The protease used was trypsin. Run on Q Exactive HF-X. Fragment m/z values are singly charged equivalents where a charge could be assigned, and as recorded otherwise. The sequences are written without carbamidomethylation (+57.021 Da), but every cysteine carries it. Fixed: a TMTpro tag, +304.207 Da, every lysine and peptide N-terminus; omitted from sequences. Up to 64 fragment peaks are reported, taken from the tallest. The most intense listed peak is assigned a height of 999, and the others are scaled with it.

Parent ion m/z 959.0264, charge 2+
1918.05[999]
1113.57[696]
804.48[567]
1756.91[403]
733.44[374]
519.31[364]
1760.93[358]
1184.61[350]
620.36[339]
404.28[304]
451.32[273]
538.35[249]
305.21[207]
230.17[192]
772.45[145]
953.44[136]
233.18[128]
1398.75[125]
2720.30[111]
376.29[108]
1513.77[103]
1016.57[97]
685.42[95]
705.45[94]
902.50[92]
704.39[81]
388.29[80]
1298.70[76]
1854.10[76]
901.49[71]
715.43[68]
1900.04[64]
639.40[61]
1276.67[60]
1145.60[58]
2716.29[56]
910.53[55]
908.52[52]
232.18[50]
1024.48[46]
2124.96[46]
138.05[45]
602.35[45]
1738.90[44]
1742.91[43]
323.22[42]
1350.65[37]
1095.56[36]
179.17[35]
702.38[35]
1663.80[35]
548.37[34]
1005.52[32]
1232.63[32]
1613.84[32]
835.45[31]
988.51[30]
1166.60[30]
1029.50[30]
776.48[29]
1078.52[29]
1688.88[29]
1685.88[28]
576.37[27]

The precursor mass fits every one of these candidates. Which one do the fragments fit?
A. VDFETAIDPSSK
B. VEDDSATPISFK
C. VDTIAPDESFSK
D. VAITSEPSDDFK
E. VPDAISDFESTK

VDTIAPDESFSK, listed as C. Ion types: b and y; matched: 6 for A, 5 for B, 17 for C, 4 for D and 4 for E.

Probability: 0.99
Peak labels:
m/z 305.21: cleaved tag
m/z 376.29: a1
m/z 404.28: b1
m/z 451.32: y1
m/z 519.31: b2
m/z 538.35: y2
m/z 602.35: b3-H2O
m/z 620.36: b3
m/z 685.42: y3
m/z 705.45: a4
m/z 715.43: b4-H2O
m/z 733.44: b4
m/z 772.45: y4
m/z 776.48: a5
m/z 804.48: b5
m/z 901.49: y5
m/z 1016.57: b7
m/z 1095.56: y7-H2O
m/z 1113.57: y7
m/z 1145.60: b8
m/z 1166.60: y8-H2O
m/z 1184.61: y8
m/z 1232.63: b9
m/z 1398.75: y10
m/z 1513.77: y11